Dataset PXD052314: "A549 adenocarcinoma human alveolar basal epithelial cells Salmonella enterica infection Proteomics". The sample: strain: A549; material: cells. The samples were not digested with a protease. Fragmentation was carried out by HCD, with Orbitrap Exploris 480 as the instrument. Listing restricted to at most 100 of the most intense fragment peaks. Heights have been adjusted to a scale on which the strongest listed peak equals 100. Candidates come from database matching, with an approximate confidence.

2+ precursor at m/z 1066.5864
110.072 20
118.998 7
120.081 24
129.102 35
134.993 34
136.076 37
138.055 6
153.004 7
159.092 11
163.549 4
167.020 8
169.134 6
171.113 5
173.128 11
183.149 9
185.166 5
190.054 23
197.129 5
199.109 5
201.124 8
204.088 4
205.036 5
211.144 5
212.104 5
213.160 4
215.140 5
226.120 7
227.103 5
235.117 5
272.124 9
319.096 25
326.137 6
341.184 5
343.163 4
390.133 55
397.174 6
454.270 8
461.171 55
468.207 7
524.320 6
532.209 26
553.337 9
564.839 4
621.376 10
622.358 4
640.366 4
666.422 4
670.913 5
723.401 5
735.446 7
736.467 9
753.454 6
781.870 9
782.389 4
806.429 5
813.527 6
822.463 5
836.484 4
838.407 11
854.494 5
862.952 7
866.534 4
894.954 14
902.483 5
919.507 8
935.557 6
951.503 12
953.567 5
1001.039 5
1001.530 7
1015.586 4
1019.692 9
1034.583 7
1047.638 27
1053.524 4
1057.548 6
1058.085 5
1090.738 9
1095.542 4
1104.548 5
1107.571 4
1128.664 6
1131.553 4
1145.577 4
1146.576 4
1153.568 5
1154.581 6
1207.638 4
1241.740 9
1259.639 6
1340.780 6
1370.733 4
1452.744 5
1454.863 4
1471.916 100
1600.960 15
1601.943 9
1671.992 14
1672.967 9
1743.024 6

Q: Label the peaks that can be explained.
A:
1471.916 → y_14
390.133 → b_3
461.171 → b_4
532.209 → b_5
319.096 → b_2
190.054 → b_1
110.072 → imm H
1600.960 → y_15
1671.992 → y_16
894.954 → b_17^2
951.503 → b_18^2
838.407 → b_16^2
736.467 → y_14^2
272.124 → int EAA
781.870 → b_15^2
1034.583 → p-64^2
468.207 → b_5-64
326.137 → b_3-64
1743.024 → y_17
397.174 → b_4-64
227.103 → int EP
199.109 → int EP-28
1001.039 → b_19^2
1058.085 → p-17^2
213.160 → y_2-18
343.163 → int EAAA

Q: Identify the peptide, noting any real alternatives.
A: [+42.0106]-M[+15.9949]EAAAEPGNLAGVRHIILVL 90%

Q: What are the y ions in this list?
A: y14, y15, y16 and y17.

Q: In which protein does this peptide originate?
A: Cytosolic Fe-S cluster assembly factor NUBP2 (NUBP2, Q9Y5Y2, Homo sapiens), residues 1 to 20.